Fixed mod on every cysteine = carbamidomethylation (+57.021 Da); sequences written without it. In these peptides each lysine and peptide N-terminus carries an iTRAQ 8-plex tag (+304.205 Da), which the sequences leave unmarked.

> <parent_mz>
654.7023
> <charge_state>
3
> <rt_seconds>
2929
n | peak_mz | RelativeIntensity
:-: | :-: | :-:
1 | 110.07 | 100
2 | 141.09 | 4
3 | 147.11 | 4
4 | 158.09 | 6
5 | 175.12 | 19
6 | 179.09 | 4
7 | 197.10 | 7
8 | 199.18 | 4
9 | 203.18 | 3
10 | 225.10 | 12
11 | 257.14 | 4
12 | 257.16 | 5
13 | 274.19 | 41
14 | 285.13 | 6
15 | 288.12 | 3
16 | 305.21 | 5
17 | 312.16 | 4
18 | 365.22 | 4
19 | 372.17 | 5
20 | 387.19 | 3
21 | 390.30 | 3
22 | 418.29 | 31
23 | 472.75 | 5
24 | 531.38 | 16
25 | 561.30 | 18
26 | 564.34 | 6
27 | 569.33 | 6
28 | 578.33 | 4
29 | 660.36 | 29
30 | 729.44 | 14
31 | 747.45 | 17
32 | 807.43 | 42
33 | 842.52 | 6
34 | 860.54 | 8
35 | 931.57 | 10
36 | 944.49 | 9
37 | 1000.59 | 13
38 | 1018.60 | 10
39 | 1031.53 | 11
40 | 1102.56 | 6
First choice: no reliable match
Precursor neutral mass: 1961.085 Da

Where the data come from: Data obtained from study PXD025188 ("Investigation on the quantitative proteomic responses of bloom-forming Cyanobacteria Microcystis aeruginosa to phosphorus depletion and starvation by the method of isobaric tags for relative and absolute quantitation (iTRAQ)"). Source organism: Microcystis aeruginosa. Sample details: strain: FACHB-905; material: cells; medium: BG-11 with varied phosphorus; time: 7 days; mixed conditions: phosphorus 5.4 mg/L (2 replicates), 0.054 mg/L (3 replicates), 0 mg/L (3 replicates); fraction: SCX fraction 10. Digestion protease: trypsin. Mass spectrometer: Q Exactive HF. Fragmentation method: HCD.